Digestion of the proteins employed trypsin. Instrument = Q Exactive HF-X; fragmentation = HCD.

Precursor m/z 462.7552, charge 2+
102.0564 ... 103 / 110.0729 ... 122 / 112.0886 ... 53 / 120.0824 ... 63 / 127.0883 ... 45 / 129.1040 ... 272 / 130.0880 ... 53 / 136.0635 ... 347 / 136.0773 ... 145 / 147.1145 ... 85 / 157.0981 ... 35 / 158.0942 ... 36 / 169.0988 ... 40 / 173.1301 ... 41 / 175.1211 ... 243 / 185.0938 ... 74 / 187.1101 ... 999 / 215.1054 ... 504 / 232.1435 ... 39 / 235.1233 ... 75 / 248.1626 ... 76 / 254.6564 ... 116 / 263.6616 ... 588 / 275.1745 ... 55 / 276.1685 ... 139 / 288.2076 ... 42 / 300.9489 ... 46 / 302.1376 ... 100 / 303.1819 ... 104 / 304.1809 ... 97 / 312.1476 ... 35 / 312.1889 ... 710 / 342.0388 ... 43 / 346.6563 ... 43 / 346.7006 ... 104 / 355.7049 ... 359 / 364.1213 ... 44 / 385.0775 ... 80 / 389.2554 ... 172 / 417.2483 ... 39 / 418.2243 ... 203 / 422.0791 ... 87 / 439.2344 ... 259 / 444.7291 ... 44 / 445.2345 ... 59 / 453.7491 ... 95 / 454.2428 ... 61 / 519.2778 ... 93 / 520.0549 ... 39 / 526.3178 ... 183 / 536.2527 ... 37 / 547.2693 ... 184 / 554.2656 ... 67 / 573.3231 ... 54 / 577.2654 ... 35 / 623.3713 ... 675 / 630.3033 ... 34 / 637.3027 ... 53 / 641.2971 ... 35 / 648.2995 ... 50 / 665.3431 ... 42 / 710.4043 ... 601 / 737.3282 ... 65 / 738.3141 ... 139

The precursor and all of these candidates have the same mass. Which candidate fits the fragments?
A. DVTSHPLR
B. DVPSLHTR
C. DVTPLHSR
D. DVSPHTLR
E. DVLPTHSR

Which one? D, DVSPHTLR. Number of matched b and y ions: 6 for A, 7 for B, 4 for C, 13 for D and 4 for E.

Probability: 0.99
Labelled peaks: y1 at 175.1211, y2 at 288.2076, y3 at 389.2554, y4 at 526.3178, y4 2+ at 263.6616, y5 at 623.3713, y5 2+ at 312.1889, y6 at 710.4043, y6 2+ at 355.7049, b2 at 215.1054, b3 at 302.1376, b5 at 536.2527, b6 at 637.3027, y1-NH3 at 158.0942, y4-H2O 2+ at 254.6564, y5-H2O 2+ at 303.1819, y6-H2O 2+ at 346.7006, a2 at 187.1101, parent-H2O 2+ at 453.7491, parent-NH3 2+ at 454.2428, int SP-CO at 157.0981, int SP at 185.0938, int PH at 235.1233, immonium H at 110.0729, immonium R-NH3 at 112.0886